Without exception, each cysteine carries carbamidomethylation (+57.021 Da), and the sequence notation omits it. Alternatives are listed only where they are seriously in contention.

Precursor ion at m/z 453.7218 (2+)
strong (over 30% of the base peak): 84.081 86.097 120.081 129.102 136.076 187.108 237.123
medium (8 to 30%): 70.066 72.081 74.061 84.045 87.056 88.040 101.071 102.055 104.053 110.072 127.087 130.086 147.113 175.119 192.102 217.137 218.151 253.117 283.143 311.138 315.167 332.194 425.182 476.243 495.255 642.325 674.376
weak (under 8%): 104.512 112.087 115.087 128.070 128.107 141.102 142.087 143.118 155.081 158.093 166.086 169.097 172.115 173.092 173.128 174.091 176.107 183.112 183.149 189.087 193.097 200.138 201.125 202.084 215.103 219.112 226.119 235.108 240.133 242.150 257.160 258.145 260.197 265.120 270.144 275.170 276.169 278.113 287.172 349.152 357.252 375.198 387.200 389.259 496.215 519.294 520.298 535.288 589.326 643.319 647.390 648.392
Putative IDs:
1) TYFYNAK | 98%
Molecular formula: C44H59N9O12; Precursor mass error: +0.8 ppm; Intensity explained: 45%; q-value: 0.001
Ions assigned:
74.06 a1+
84.08 immonium K-NH3
87.06 immonium N
120.08 immonium F
129.10 y1-H2O+
130.09 y1-NH3+
136.08 immonium Y
147.11 y1+
200.14 y2-H2O+
201.13 y2-NH3+
218.15 y2+
237.12 a2+
265.12 b2+
315.17 y3-NH3+
332.19 y3+
349.15 int(YNA)
425.18 int(FYN)
495.26 y4+
642.33 y5+

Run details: Sample from Dreissena polymorpha. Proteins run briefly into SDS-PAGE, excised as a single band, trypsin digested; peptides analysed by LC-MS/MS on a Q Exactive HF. Digest: trypsin.